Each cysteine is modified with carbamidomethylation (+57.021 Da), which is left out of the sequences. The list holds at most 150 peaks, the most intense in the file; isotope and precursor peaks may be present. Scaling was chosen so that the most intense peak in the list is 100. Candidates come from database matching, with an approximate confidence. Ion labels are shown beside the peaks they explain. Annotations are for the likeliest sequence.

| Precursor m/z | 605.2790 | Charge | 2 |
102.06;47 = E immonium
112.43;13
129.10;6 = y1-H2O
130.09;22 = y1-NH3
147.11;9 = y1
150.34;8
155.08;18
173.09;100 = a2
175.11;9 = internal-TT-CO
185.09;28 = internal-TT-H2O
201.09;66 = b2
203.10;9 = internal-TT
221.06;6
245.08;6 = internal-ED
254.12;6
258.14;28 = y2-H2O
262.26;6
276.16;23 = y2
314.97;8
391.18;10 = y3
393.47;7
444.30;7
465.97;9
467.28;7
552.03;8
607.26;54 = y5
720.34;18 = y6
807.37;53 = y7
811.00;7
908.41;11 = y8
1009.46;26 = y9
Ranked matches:
1) AETTSLSEDEK, 0.99
Modifications: none
Molecular formula: C48H80N12O24
Theoretical neutral mass: 1208.5408 Da
Mass error: +2.2 ppm
Explained intensity: 83%
Bond coverage: 8 of 10
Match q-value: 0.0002
Observed mass: 1208.543 Da

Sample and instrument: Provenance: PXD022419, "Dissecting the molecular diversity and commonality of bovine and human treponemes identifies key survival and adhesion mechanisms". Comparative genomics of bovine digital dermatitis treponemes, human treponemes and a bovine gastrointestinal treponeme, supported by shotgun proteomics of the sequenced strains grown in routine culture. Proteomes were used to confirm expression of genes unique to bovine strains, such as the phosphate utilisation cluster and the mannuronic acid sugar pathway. Conditions of this sample: organism: Treponema pedis; material: cell pellet. Peptides were produced with trypsin as the protease. MS used: Q Exactive.